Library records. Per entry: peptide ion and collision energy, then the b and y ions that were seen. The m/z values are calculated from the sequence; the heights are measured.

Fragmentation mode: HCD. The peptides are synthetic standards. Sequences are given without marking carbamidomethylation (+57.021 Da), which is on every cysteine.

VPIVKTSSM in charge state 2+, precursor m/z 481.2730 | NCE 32
150.058/110 y1
197.128/110 b2
237.090/70 y2
310.213/80 b3
425.170/30 y4
431.739/1000 y8++
553.265/220 y5
652.333/620 y6
765.417/320 y7
862.470/130 y8

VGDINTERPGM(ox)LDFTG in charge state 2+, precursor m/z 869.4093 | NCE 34
157.097/110 b2
177.087/210 y2
272.124/1000 b3
324.155/50 y3
385.208/50 b4
499.251/30 b5
593.780/20 b11++
600.299/20 b6
677.309/20 y12++
707.835/20 b13++
729.341/30 b7
853.376/50 y8
885.442/220 b8
1009.477/50 y9
1039.517/20 b10
1138.520/50 y10
1186.552/50 b11
1239.567/70 y11
1299.636/30 b12
1353.610/110 y12
1414.663/90 b13

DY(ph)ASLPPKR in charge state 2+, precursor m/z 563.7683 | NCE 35
175.119/160 y1
249.163/20 y4++
359.064/380 b2
400.267/80 y3
430.101/230 b3
497.319/1000 y4
517.133/90 b4
610.404/110 y5
697.436/230 y6
768.473/230 y7

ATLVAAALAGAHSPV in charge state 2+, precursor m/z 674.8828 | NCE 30
118.086/16 y1
173.092/141 b2
215.139/406 y2
286.176/359 b3
302.171/156 y3
385.245/391 b4
439.230/281 y4
456.282/266 b5
510.267/47 y5
527.319/234 b6
567.289/484 y6
598.356/219 b7
638.326/531 y7
711.440/125 b8
751.410/547 y8
782.477/47 b9
822.447/594 y9
893.484/656 y10
964.521/1000 y11
1047.595/47 b12
1063.589/297 y12
1134.627/94 b13
1176.674/62 y13

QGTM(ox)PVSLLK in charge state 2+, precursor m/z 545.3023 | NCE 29
147.113/250 y1
186.087/50 b2
260.197/140 y2
287.135/30 b3
328.721/30 y6++
373.281/40 y3
402.238/50 y7++
434.170/30 b4
452.762/30 y8++
460.313/230 y4
559.381/40 y5
656.434/1000 y6
803.470/70 y7
830.408/20 b8
904.517/60 y8
943.492/20 b9
961.539/60 y9

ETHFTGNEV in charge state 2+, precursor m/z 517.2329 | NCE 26
118.086/610 y1
231.098/10 b2
247.129/80 y2
337.151/40 b6++
361.172/20 y3
368.156/120 b3
394.172/90 b7++
458.693/270 b8++
515.225/180 b4
519.241/20 y5
616.273/150 b5
673.294/170 b6
787.337/840 b7
916.380/1000 b8

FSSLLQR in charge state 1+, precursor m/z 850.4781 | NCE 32
175.119/1000 y1
303.178/200 y2
322.140/150 b3
435.224/270 b4
529.346/110 y4
548.308/110 b5
616.378/80 y5
676.366/90 b6

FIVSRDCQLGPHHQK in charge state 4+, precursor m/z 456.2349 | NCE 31
147.113/160 y1
261.160/150 b2
275.171/50 y2
323.675/110 y5++
352.185/90 y6++
408.727/40 y7++
412.230/160 y3
459.226/10 y11+++
488.237/120 y12+++
521.260/1000 y13+++
549.289/90 y4
552.772/40 y9++
558.955/180 y14+++
646.342/180 y5
688.336/20 y11++
703.363/250 y6
731.852/190 y12++
774.380/10 b13++
781.386/70 y13++
816.448/80 y7

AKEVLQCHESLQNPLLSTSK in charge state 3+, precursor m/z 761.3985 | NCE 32
147.113/143 y1
200.139/696 b2
234.145/268 y2
329.182/428 b3
335.193/232 y3
373.226/107 y7++
422.225/661 y4
428.250/143 b4
430.248/36 y8++
483.745/125 b8++
535.309/339 y5
541.334/125 b5
548.266/286 b9++
591.782/250 b10++
648.324/89 b11++
648.393/54 y6
669.393/18 b6
712.354/268 b12++
727.386/161 y13++
745.445/1000 y7
769.375/447 b13++
807.401/214 y14++
817.901/89 b14++
829.424/54 b7
859.488/554 y8
871.431/125 y15++
874.443/89 b15++
927.973/303 y16++
966.483/71 b8
977.507/322 y17++
987.547/268 y9
1025.025/54 b18++
1042.028/661 y18++
1095.525/71 b9
1100.631/125 y10
1187.663/286 y11
1295.641/54 b11
1316.706/143 y12
1453.765/54 y13

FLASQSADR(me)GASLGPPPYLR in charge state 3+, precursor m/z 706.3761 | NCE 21
261.160/290 b2
332.197/110 b3
371.716/650 y6++
400.227/130 y7++
419.229/50 b4
456.769/60 y8++
495.754/10 b9++
500.285/40 y9++
524.265/20 b10++
547.287/50 b5
559.783/170 b11++
603.299/280 b12++
645.372/100 y5
649.372/20 y12++
659.841/280 b13++
688.352/1000 b14++
706.886/380 y13++
736.878/40 b15++
742.425/980 y6
785.405/10 b16++
785.920/280 y15++
799.446/770 y7
849.950/140 y16++
893.466/280 y17++
912.530/60 y8
928.984/720 y18++
999.562/110 y9
1118.559/30 b11
1205.591/50 b12
1318.675/40 b13
1375.696/190 b14

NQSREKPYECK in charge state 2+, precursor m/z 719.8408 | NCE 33
147.113/420 y1
243.109/130 b2
307.143/1000 y2
308.146/60 b5++
436.186/150 y3
486.242/90 b4
566.773/140 b9++
598.790/50 y9++
599.249/90 y4
615.284/190 b5
646.788/230 b10++
662.819/60 y10++
696.302/600 y5
743.379/890 b6
824.397/60 y6
953.440/60 y7
1003.496/310 b8
1132.538/690 b9

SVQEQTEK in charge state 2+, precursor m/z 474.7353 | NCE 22
147.113/40 y1
187.108/460 b2
276.155/20 y2
315.166/70 b3
377.203/50 y3
381.685/440 y6++
431.219/60 y7++
444.209/20 b4
505.262/60 y4
634.304/250 y5
762.363/1000 y6

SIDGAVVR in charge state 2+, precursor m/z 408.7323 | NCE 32
175.119/200 y1
201.123/110 b2
274.187/40 y2
373.256/50 y3
444.293/30 y4
501.314/470 y5
616.341/1000 y6